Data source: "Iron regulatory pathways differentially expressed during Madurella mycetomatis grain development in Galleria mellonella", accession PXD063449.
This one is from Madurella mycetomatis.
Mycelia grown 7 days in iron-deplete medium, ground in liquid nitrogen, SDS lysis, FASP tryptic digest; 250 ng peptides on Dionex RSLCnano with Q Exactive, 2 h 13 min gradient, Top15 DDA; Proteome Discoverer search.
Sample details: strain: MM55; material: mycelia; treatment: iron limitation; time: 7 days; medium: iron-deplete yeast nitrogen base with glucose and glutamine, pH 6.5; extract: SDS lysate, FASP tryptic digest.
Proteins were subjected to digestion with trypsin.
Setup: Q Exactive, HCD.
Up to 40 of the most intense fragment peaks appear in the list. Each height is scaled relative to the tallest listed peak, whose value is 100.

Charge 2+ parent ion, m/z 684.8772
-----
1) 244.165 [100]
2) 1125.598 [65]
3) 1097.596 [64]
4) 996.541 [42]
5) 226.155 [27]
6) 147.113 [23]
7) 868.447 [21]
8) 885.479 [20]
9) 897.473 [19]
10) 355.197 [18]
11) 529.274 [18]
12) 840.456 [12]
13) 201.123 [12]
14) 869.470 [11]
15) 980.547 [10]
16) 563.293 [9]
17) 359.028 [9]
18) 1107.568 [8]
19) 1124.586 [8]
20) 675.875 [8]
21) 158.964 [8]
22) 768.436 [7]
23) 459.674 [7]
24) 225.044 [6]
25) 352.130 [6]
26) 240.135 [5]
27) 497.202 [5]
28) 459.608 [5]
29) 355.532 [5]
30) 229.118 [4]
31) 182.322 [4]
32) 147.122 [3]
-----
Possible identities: {"VESGRPLEKEPK": 0.99}
PTMs: none
Formula: C59H101N17O20
Precursor error: -0.8 ppm
Bond coverage: 6 of 11
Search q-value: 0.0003
Source protein: Cell division control protein 3 (MMYC01_203682, A0A175W7B2)
Residues: 546-557
Organism: Madurella mycetomatis
Order not shown by the fragments: V1-E2, S3-R5, P6-E8
Fragment ions:
244.17 y2
1125.60 b10
1097.60 a10
996.54 b9
226.16 y2-H2O
147.11 y1
868.45 b8
355.20 y3-H2O
529.27 b5
840.46 a8
201.12 a2
563.29 b10²⁺
1107.57 b10-H2O
675.88 p-H2O²⁺
229.12 b2